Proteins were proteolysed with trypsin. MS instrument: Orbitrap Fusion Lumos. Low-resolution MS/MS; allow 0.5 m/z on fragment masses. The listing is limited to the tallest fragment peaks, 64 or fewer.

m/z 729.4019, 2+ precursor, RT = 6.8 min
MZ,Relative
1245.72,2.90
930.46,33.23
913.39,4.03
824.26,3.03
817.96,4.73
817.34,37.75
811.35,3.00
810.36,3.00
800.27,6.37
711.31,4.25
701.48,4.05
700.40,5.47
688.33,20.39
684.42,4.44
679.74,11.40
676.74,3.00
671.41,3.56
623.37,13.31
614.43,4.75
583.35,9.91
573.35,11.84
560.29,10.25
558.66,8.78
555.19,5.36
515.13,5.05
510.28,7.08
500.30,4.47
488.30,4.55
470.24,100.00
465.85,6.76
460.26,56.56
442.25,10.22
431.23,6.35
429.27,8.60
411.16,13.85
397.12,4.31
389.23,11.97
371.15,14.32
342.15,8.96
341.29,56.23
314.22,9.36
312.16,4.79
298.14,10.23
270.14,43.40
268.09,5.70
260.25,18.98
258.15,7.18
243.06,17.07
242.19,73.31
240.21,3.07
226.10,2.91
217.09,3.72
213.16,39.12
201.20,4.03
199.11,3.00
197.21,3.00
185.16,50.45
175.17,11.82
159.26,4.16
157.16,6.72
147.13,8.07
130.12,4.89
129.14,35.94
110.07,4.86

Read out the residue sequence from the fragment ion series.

With a charge of 2+, the precursor at m/z 729.4019 amounts to 1456.789 Da as a neutral molecule.

y ladder, read from the C-terminal end, beginning with water plus a proton (19.018):
y1 175.17: +156.15 = R
y3 431.23: +256.06 = possibly K/Q + K/Q
y4 560.29: +129.06 = E
y5 688.33: +128.04 = K/Q
y6 817.34: +129.01 = E
y7 930.46: +113.12 = L/I
y? 1245.72: +315.26 = perhaps E + W (order unknown)
From the last y ion to the intact peptide (MH+): 212.08 = perhaps D + P, or L/I + V (order unknown)

b series read N-terminus first; origin at a proton (1.007):
b2 213.16: +212.15 = perhaps D + P, or L/I + V (order unknown)
b3 342.15: +128.99 = E
b4 429.27: +87.12 = S

b 429.27 plus y 930.46 differs from the neutral mass plus two protons by 99.07 = V

From these steps alone: [gap 212.15]ESVLE(K/Q)E[gap 256.06]R. Mass does not tell L from I, so L stands for either.

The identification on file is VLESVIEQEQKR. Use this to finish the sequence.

The gap of 212.15 is VL, calculated 212.152.
The gap of 256.06 is QK, calculated 256.154.
Peptide mass: 1456.789 Da (calculated).

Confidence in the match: 99%
Labelled peaks: y1 175.17, y3 431.23, y4 560.29, y5 688.33, y6 817.34, y7 930.46, y7^2 465.85, y9^2 558.66, y10 1245.72, y11^2 679.74, b2 213.16, b3 342.15, b4 429.27, y1-H2O 157.16, y6-NH3 800.27, y7-NH3 913.39, b4-H2O 411.16, b5-H2O 510.28, a2 185.16, a3 314.22, a5 500.30, b6-H2O or y10^2 623.37